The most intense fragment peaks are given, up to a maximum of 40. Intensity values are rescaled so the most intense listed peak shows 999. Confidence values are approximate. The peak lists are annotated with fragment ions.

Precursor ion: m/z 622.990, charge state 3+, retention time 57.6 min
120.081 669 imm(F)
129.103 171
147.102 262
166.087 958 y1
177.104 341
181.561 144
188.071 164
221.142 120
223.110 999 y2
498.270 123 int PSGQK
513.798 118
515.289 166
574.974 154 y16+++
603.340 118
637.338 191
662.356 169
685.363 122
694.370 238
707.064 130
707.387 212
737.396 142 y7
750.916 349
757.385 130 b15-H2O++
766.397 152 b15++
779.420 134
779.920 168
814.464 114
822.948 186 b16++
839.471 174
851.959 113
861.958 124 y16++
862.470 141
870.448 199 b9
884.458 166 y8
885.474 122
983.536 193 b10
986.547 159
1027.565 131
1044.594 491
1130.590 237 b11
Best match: GSPSGQKDLLFKDSAIGF
Estimated confidence: probable
Could also be: none in contention
Explained intensity: 48%
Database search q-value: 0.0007
Source protein: Lactotransferrin (LTF, P02788)
Position in protein: 309-326
Species: Homo sapiens
Measured neutral mass: 1865.948 Da

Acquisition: The sample was taken from Homo sapiens. The sample: material: tear fluid; extract: endogenous peptides (10 kDa filtrate). The workflow contained no protease digestion step. MS2 spectra: HCD, acquired on Orbitrap Eclipse.